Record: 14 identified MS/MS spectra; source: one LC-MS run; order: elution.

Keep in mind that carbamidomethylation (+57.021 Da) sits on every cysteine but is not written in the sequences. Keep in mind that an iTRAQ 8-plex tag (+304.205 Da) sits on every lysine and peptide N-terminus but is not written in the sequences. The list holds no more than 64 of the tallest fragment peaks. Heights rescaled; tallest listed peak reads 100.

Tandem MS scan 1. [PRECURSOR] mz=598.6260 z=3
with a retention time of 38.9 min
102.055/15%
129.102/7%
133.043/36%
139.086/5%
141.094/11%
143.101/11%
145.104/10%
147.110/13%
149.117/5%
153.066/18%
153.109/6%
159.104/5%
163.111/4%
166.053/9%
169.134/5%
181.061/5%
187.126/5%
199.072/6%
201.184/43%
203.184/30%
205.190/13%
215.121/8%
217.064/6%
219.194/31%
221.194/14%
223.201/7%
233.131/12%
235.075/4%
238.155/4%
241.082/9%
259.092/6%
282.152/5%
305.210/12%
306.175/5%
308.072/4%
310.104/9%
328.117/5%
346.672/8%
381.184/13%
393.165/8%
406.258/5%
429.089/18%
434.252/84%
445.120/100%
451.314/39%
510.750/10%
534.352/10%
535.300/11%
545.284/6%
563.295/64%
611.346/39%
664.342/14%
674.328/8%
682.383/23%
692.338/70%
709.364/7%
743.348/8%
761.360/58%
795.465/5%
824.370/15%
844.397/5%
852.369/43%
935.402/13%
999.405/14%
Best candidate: EEECM(ox)LACK - 99%
Share of listed intensity explained: 47%
From protein: Kunitz-type protease inhibitor 1 (Spint1, F7ERY9)
Peak annotations: Imm-E at 102.055, Imm-C(cam) at 133.043, tag ion at 305.210, y_2(2+) at 306.175, a_1 at 406.258, b_1 at 434.252, y_1 at 451.314, a_2 at 535.300, b_2-H2O at 545.284, b_2 at 563.295, y_2 at 611.346, a_3 at 664.342, b_3-H2O at 674.328, y_3 at 682.383, b_3 at 692.338, y_4 at 795.465, a_4 at 824.370, b_4 at 852.369, b_5-CH4SO at 935.402, b_5 at 999.405

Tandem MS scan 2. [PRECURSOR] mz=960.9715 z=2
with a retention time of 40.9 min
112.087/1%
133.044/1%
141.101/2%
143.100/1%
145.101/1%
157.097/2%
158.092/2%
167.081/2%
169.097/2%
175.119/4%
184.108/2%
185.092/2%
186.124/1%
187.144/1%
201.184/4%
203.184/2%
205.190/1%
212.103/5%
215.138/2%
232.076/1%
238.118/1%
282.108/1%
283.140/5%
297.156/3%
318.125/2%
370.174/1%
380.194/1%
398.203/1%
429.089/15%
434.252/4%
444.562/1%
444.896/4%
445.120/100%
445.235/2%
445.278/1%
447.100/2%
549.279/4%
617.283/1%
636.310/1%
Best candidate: EDSPAQTLASPNACR - 90%
Share of listed intensity explained: 11%
From protein: TBC1 domain family, member 15 (Tbc1d15, F7EZ89)
Peak annotations: Imm-R-NH3 at 112.087, Imm-C(cam) at 133.044, y_1-NH3 at 158.092, y_1 at 175.119, y_2-NH3 at 318.125, b_1 at 434.252, b_2 at 549.279, y_5 at 617.283, b_3 at 636.310

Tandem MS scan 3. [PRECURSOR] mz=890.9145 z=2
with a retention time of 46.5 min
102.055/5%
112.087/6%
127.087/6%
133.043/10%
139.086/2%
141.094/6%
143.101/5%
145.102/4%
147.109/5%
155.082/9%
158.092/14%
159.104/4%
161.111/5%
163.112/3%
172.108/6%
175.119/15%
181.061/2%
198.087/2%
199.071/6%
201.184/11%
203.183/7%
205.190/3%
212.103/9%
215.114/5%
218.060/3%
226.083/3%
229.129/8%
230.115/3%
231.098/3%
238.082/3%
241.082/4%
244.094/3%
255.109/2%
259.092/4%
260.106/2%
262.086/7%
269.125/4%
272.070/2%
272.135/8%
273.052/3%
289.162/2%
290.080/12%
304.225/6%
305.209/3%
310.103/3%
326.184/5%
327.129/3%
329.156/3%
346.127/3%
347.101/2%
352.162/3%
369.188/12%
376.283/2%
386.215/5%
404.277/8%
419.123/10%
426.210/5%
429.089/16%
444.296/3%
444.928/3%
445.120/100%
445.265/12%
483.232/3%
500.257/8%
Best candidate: VCEELGCEGGPGGR - 90%
Share of listed intensity explained: 25%
From protein: ATP-dependent RNA helicase DHX29 (Dhx29, D3ZHW0)
Peak annotations: Imm-E at 102.055, Imm-R-NH3 at 112.087, Imm-C(cam) at 133.043, y_1-NH3 at 158.092, y_1 at 175.119, y_2-NH3 at 215.114, y_3-NH3 at 272.135, y_3 at 289.162, tag ion at 305.209, y_4-NH3 at 369.188, a_1 at 376.283, y_4 at 386.215, b_1 at 404.277, y_5-NH3 at 426.210, y_6-NH3 at 483.232, y_6 at 500.257

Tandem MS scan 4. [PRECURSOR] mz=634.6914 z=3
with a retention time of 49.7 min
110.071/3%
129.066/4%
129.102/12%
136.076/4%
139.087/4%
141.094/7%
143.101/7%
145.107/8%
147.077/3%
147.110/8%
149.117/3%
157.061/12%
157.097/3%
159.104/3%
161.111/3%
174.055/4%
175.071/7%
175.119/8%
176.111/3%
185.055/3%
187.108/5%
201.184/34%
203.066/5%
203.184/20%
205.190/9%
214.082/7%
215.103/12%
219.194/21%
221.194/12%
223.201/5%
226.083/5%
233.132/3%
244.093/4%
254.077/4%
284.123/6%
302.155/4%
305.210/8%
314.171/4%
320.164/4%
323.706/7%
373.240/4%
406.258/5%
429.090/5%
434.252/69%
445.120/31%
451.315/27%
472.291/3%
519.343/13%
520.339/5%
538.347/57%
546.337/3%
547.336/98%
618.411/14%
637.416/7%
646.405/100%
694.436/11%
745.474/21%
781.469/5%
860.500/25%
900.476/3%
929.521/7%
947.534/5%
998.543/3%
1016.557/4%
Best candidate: ELVVDSSSSGVSK - 99%
Share of listed intensity explained: 67%
From protein: La-related protein 7 (Larp7, Q5XI01)
Peak annotations: internal-GV-CO at 129.102, internal-SS-CO at 147.077, internal-SS-H2O at 157.061, internal-GV at 157.097, internal-SS at 175.071, internal-DS-H2O at 185.055, internal-VS at 187.108, internal-DS at 203.066, internal-VD at 215.103, tag ion at 305.210, internal-VVD at 314.171, a_1 at 406.258, b_1 at 434.252, y_1 at 451.315, a_2 at 519.343, y_2-H2O at 520.339, y_2 at 538.347, b_2 at 547.336, a_3 at 618.411, y_3 at 637.416, b_3 at 646.405, y_4 at 694.436, b_4 at 745.474, y_5 at 781.469, b_5 at 860.500, b_6-H2O at 929.521, b_6 at 947.534, b_7-H2O at 1016.557

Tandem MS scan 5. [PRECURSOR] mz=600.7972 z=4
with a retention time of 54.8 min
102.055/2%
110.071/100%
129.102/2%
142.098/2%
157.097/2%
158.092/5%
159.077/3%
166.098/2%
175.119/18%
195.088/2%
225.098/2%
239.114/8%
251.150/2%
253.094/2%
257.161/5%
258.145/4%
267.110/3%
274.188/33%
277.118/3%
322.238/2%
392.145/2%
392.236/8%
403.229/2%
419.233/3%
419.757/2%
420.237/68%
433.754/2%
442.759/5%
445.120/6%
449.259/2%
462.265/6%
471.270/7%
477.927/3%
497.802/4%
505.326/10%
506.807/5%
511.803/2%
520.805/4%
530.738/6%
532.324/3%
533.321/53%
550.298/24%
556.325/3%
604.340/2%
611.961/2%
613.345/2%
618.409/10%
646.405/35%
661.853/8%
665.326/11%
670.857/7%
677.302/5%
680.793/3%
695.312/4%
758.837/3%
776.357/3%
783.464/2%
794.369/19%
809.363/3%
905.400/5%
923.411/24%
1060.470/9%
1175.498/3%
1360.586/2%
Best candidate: DLIHTGVANDHEEDFEVR - 99%
Share of listed intensity explained: 92%
From protein: Transportin 3 (Tnpo3, D4AAM0)
Peak annotations: Imm-E at 102.055, Imm-H at 110.071, internal-GV-CO at 129.102, internal-GV at 157.097, y_1-NH3 at 158.092, internal-TG at 159.077, y_1 at 175.119, internal-DH-CO at 225.098, internal-HT at 239.114, internal-IH at 251.150, internal-DH at 253.094, y_2-NH3 at 257.161, internal-TGV at 258.145, internal-HE at 267.110, y_2 at 274.188, internal-FE at 277.118, internal-EDF at 392.145, b_4(2+) at 392.236, y_3 at 403.229, b_1 at 420.237, b_5-H2O(2+) at 433.754, b_5(2+) at 442.759, b_6-H2O(2+) at 462.265, b_6(2+) at 471.270, a_2 at 505.326, b_7-H2O(2+) at 511.803, b_7(2+) at 520.805, y_8(2+) at 530.738, b_2 at 533.321, y_4 at 550.298, b_8(2+) at 556.325, b_9-H2O(2+) at 604.340, b_9(2+) at 613.345, a_3 at 618.409, b_3 at 646.405, b_10-H2O(2+) at 661.853, y_5 at 665.326, b_10(2+) at 670.857, y_11(2+) at 680.793, y_13(2+) at 758.837, y_6-H2O at 776.357, b_4 at 783.464, y_6 at 794.369, y_14(2+) at 809.363, y_7-H2O at 905.400, y_7 at 923.411, y_8 at 1060.470, y_9 at 1175.498, y_11 at 1360.586

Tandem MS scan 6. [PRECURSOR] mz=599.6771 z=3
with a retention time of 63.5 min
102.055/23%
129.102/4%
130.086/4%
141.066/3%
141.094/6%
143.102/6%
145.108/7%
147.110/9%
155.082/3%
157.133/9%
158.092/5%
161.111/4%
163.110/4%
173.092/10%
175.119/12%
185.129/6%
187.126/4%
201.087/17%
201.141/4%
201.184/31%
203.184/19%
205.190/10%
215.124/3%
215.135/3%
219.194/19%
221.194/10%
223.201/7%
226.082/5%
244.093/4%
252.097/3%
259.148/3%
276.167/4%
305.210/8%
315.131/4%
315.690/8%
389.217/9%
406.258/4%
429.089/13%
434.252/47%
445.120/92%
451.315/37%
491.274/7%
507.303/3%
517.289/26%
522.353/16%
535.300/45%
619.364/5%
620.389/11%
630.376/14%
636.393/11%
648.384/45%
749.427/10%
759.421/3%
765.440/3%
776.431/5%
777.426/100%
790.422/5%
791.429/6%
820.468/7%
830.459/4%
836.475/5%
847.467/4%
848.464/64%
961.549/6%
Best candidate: ETLEAIAENAK - 99%
Share of listed intensity explained: 62%
Peak annotations: Imm-E at 102.055, internal-AI-CO at 157.133, internal-EA-CO at 173.092, internal-AI at 185.129, internal-EA at 201.087, internal-TL at 215.135, internal-EN-H2O at 226.082, internal-EN at 244.093, tag ion at 305.210, internal-AEN at 315.131, a_1 at 406.258, b_1 at 434.252, y_1 at 451.315, a_2 at 507.303, b_2-H2O at 517.289, y_2 at 522.353, b_2 at 535.300, y_3-NH3 at 619.364, a_3 at 620.389, b_3-H2O at 630.376, y_3 at 636.393, b_3 at 648.384, a_4 at 749.427, b_4-H2O at 759.421, y_4 at 765.440, b_4 at 777.426, a_5 at 820.468, b_5-H2O at 830.459, y_5 at 836.475, b_5 at 848.464, b_6 at 961.549

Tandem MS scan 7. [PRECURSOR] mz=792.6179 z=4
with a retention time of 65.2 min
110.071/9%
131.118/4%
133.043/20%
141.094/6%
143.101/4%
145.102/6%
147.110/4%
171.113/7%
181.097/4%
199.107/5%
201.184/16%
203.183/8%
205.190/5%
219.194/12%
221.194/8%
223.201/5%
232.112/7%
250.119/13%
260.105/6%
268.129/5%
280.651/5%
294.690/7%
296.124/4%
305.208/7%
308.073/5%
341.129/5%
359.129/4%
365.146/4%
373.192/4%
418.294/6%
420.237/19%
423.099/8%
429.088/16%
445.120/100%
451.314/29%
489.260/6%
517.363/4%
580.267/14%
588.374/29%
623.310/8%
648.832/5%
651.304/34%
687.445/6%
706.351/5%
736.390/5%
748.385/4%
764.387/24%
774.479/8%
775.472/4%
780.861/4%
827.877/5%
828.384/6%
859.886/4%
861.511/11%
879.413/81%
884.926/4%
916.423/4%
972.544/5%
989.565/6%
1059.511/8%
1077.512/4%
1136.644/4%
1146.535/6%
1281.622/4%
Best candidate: DCAIDPTCVLCM(ox)DCFQSSVHK - 99%
Share of listed intensity explained: 61%
From protein: E3 ubiquitin-protein ligase (Ubr1, D5MTG9)
Peak annotations: Imm-H at 110.071, Imm-C(cam) at 133.043, internal-PT-CO at 171.113, internal-PT-H2O at 181.097, internal-PT at 199.107, internal-CV-CO at 232.112, internal-CV at 260.105, y_2(2+) at 294.690, tag ion at 305.208, internal-CM(ox) at 308.073, internal-CVL at 373.192, b_1 at 420.237, internal-CM(ox)D at 423.099, y_1 at 451.314, b_2 at 580.267, y_2 at 588.374, a_3 at 623.310, y_8(2+) at 648.832, b_3 at 651.304, y_3 at 687.445, y_9(2+) at 706.351, a_4 at 736.390, b_4 at 764.387, y_4 at 774.479, y_4 isotope at 775.472, y_11-CH4SO(2+) at 827.877, y_11-CH4SO(2+) isotope at 828.384, y_11(2+) at 859.886, y_5 at 861.511, b_5 at 879.413, y_12(2+) at 916.423, y_6-NH3 at 972.544, y_6 at 989.565, b_7-H2O at 1059.511, b_7 at 1077.512, y_7 at 1136.644

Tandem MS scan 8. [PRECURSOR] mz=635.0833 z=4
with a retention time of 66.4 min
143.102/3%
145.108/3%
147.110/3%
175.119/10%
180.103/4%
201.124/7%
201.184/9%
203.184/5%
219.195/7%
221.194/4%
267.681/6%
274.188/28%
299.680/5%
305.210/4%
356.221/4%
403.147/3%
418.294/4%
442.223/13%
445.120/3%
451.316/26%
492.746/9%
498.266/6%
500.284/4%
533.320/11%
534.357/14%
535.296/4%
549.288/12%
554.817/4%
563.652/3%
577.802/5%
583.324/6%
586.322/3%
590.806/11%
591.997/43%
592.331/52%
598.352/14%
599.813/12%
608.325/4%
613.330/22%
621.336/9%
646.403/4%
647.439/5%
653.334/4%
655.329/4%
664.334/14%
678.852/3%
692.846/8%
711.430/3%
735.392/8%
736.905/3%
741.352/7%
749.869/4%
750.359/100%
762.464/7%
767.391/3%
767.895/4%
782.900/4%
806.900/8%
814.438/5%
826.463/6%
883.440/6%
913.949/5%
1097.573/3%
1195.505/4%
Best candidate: FRCDTLTEGDLVDLM(ox)K - 99%
Share of listed intensity explained: 50%
From protein: Carbonyl reductase [NADPH] 3 (Cbr3, B2GV72)
Peak annotations: y_2-CH4SO(2+) at 267.681, y_2(2+) at 299.680, tag ion at 305.210, y_3(2+) at 356.221, internal-TEGD at 403.147, b_4(2+) at 442.223, y_1 at 451.316, b_5(2+) at 492.746, y_2-CH4SO at 534.357, b_6(2+) at 549.288, b_7-H2O(2+) at 590.806, y_2 at 598.352, b_7(2+) at 599.813, y_3-CH4SO at 647.439, b_8-H2O(2+) at 655.329, b_8(2+) at 664.334, b_9(2+) at 692.846, y_3 at 711.430, b_10-H2O(2+) at 741.352, b_10(2+) at 750.359, y_4-CH4SO at 762.464, b_11(2+) at 806.900, y_4 at 826.463, b_4 at 883.440, b_13(2+) at 913.949, b_6 at 1097.573

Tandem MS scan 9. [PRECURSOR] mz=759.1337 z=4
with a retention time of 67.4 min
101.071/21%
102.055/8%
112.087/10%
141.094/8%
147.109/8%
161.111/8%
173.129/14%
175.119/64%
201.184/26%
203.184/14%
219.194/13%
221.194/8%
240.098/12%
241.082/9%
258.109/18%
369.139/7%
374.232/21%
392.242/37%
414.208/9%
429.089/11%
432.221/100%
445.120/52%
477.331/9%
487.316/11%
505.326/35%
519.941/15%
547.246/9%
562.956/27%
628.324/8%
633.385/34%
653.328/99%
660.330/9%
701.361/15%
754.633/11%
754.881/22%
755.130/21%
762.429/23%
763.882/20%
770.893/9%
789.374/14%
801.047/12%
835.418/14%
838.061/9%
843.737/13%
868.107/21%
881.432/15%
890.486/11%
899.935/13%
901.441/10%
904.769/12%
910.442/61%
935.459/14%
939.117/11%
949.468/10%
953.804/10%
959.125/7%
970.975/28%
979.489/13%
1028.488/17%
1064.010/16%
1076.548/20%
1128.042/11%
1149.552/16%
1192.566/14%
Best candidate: SLQEQADAAEERAGSLQRELDQER - 99%
Share of listed intensity explained: 71%
Peak annotations: Imm-Q at 101.071, Imm-E at 102.055, Imm-R-NH3 at 112.087, y_1 at 175.119, internal-QE-H2O at 240.098, internal-QE at 258.109, b_1 at 392.242, y_3-H2O at 414.208, y_3 at 432.221, a_2 at 477.331, b_2-H2O at 487.316, b_2 at 505.326, y_13(3+) at 519.941, y_4 at 547.246, y_14(3+) at 562.956, y_10-H2O(2+) at 628.324, b_3 at 633.385, y_17(3+) at 653.328, y_5 at 660.330, y_12(2+) at 701.361, prec-H2O(4+) at 754.633, prec-NH3(4+) at 754.881, prec-NH3(4+) isotope at 755.130, b_4 at 762.429, y_13-NH3(2+) at 770.893, y_6 at 789.374, y_21(3+) at 801.047, y_14-NH3(2+) at 835.418, y_22(3+) at 843.737, b_21(3+) at 868.107, y_23(3+) at 881.432, b_5 at 890.486, y_15-NH3(2+) at 899.935, y_16-NH3(2+) at 935.459, b_23(3+) at 953.804, y_17-NH3(2+) at 970.975, y_17(2+) at 979.489, y_18-NH3(2+) at 1028.488, y_19-NH3(2+) at 1064.010, b_7 at 1076.548, y_20-NH3(2+) at 1128.042, y_21-NH3(2+) at 1192.566

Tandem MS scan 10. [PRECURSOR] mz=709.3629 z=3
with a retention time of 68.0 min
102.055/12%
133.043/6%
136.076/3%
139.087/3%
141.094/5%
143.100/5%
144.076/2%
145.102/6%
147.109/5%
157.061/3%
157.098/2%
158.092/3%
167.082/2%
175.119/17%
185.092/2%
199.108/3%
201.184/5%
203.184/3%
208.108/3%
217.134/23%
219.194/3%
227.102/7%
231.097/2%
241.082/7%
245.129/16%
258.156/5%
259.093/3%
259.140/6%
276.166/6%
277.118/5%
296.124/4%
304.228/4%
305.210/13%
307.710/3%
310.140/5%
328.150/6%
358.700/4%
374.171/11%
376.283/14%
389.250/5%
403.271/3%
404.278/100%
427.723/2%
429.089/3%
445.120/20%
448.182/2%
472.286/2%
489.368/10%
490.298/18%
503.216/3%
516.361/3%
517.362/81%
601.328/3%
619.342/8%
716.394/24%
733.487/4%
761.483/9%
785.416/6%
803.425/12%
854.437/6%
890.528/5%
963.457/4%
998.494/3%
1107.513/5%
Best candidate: VLPFEEGSCSPETLTR - 99%
Share of listed intensity explained: 83%
From protein: WD repeat-containing protein 81 (Wdr81, D4A929)
Peak annotations: Imm-E at 102.055, Imm-C(cam) at 133.043, internal-SP-CO at 157.098, y_1-NH3 at 158.092, internal-SP-H2O at 167.082, y_1 at 175.119, internal-SP at 185.092, internal-PE-CO at 199.108, internal-PF-CO at 217.134, internal-PE at 227.102, internal-ET at 231.097, internal-EE-H2O at 241.082, internal-PF at 245.129, y_2-H2O at 258.156, internal-EE at 259.093, y_2-NH3 at 259.140, y_2 at 276.166, internal-FE at 277.118, tag ion at 305.210, internal-PET-H2O at 310.140, internal-PET at 328.150, y_6(2+) at 358.700, internal-PFE at 374.171, a_1 at 376.283, y_3 at 389.250, b_1 at 404.278, y_4-H2O at 472.286, a_2 at 489.368, y_4 at 490.298, internal-PFEE at 503.216, b_2 at 517.362, y_5-H2O at 601.328, y_5 at 619.342, y_6 at 716.394, a_4 at 733.487, b_4 at 761.483, y_7-H2O at 785.416, y_7 at 803.425, b_5 at 890.528, y_8 at 963.457, y_10 at 1107.513

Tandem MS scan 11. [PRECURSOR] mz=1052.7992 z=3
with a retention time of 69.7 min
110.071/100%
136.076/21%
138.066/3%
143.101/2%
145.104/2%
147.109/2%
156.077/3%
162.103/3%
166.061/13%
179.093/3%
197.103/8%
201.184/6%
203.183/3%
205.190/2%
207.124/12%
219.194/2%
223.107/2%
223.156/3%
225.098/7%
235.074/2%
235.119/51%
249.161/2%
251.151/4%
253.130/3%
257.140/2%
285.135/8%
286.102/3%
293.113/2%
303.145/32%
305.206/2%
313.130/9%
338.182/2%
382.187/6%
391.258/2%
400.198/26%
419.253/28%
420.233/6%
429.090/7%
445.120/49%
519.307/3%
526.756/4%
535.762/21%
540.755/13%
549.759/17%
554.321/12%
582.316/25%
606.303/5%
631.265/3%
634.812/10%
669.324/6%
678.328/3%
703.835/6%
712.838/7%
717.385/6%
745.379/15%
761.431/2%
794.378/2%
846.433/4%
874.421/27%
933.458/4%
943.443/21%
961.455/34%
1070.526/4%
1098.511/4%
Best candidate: NYYESHLGSSYITDSM(ox)LEDCAPHF - 99%
Share of listed intensity explained: 76%
From protein: Glycerophosphodiester phosphodiesterase 1 (Gde1, Q9JL55)
Peak annotations: Imm-H at 110.071, Imm-Y at 136.076, internal-SH-CO at 197.103, internal-PH-CO at 207.124, internal-HL-CO at 223.156, internal-SH at 225.098, internal-SM(ox) at 235.074, internal-PH at 235.119, internal-HL at 251.151, y_2-H2O at 285.135, internal-YE at 293.113, y_2 at 303.145, internal-SHL at 338.182, y_3-H2O at 382.187, a_1 at 391.258, y_3 at 400.198, b_1 at 419.253, b_6-H2O(2+) at 540.755, b_6(2+) at 549.759, a_2 at 554.321, b_2 at 582.316, b_7(2+) at 606.303, y_5 at 631.265, b_8(2+) at 634.812, b_9-H2O(2+) at 669.324, b_9(2+) at 678.328, b_10-H2O(2+) at 712.838, a_3 at 717.385, b_3 at 745.379, a_4 at 846.433, b_4 at 874.421, a_5 at 933.458, b_5-H2O at 943.443, b_5 at 961.455, a_6 at 1070.526, b_6 at 1098.511

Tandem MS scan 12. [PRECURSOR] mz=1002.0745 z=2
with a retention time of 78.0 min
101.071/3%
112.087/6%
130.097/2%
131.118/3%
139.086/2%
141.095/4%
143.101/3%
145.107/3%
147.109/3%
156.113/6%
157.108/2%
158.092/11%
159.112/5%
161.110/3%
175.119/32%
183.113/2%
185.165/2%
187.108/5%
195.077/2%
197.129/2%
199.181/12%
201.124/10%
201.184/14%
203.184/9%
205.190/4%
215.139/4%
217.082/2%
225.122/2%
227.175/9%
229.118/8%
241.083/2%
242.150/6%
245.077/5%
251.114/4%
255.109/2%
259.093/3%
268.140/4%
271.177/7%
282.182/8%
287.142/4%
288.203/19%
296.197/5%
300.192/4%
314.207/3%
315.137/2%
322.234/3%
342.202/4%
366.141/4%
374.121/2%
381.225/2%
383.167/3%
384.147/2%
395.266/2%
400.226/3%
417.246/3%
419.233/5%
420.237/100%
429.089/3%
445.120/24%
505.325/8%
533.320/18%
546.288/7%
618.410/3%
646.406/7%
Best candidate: DLILSVLQRDEELR - 99%
Share of listed intensity explained: 68%
From protein: Synaptotagmin-like protein 4 (Sytl4, Q8VHQ7)
Peak annotations: Imm-Q at 101.071, Imm-R-NH3 at 112.087, y_1-H2O at 157.108, y_1-NH3 at 158.092, internal-SV-CO at 159.112, y_1 at 175.119, internal-LS-H2O at 183.113, internal-SV at 187.108, internal-LI-CO at 199.181, internal-LS at 201.124, internal-DE-CO at 217.082, internal-LI at 227.175, internal-EE-H2O at 241.083, internal-LQ at 242.150, internal-DE at 245.077, internal-EE at 259.093, y_2-NH3 at 271.177, internal-LSV-H2O at 282.182, y_2 at 288.203, internal-ILS-H2O at 296.197, internal-LSV at 300.192, internal-ILS at 314.207, internal-DEE at 374.121, y_3 at 417.246, b_1 at 420.237, a_2 at 505.325, b_2 at 533.320, y_4 at 546.288, a_3 at 618.410, b_3 at 646.406

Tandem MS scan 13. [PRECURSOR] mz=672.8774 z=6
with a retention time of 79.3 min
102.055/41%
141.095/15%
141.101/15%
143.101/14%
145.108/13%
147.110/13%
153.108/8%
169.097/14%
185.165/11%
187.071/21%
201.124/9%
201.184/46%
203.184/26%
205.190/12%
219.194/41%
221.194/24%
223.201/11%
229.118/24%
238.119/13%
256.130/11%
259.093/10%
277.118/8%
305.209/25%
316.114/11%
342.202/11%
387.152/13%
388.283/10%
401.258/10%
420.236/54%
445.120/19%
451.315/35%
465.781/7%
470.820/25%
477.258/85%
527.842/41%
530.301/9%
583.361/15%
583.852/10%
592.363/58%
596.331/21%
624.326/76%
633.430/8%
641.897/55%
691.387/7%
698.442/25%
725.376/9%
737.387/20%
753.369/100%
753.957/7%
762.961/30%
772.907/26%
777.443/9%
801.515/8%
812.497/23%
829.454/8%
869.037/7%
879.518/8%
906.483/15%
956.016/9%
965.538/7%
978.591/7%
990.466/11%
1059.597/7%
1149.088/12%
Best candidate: NGFEPASLKEEVGEEAIVELVENGKK - 90%
Share of listed intensity explained: 35%
From protein: Myosin-9 (Myh9, Q62812)
Peak annotations: Imm-E at 102.055, internal-PAS-H2O at 238.119, internal-PAS at 256.130, tag ion at 305.209, internal-GEE at 316.114, internal-IVE at 342.202, internal-GEEA at 387.152, y_1 at 451.315, y_3(2+) at 470.820, y_4(2+) at 527.842, y_5-H2O(2+) at 583.361, y_5-NH3(2+) at 583.852, y_5(2+) at 592.363, y_6(2+) at 641.897, internal-KEE at 691.387, y_7(2+) at 698.442, y_8-H2O(2+) at 753.957, y_8(2+) at 762.961, internal-PASLK at 801.515, y_9(2+) at 812.497, y_10(2+) at 869.037

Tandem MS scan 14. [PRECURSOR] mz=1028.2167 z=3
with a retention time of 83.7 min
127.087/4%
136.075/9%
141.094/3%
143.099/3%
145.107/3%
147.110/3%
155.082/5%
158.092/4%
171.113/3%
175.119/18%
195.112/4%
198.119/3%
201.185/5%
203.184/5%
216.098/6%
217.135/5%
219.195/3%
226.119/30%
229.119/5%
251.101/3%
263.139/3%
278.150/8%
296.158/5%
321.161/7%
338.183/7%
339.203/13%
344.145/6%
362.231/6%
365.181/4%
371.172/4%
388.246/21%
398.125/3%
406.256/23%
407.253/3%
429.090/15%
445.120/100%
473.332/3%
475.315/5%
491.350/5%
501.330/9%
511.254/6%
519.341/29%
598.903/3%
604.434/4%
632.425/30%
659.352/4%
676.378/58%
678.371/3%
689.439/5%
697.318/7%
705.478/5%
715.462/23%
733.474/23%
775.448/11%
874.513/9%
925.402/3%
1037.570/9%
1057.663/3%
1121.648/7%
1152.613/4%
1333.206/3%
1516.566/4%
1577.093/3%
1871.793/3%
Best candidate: TILTPFSGPPTSQADLDYVVPQIYR - 99%
Share of listed intensity explained: 63%
Peak annotations: internal-GP-CO at 127.087, Imm-Y at 136.075, internal-GP at 155.082, y_1-NH3 at 158.092, y_1 at 175.119, internal-PP at 195.112, internal-PQ-CO at 198.119, internal-SQ at 216.098, internal-PQ at 226.119, internal-DL at 229.119, internal-YV at 263.139, internal-PPT-H2O at 278.150, internal-PPT at 296.158, y_2-NH3 at 321.161, y_2 at 338.183, internal-PQI at 339.203, internal-DLD at 344.145, b_1 at 406.256, b_1 isotope at 407.253, a_2 at 491.350, b_2-H2O at 501.330, internal-PPTSQ at 511.254, b_2 at 519.341, a_3 at 604.434, b_3 at 632.425, y_5-NH3 at 659.352, y_5 at 676.378, a_4 at 705.478, b_4-H2O at 715.462, b_4 at 733.474, y_6 at 775.448, y_7 at 874.513, y_8 at 1037.570, b_8 at 1121.648, y_9 at 1152.613

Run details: Origin (species): Rattus rattus. Digestion protease: trypsin. Acquired on LTQ Orbitrap Velos with HCD.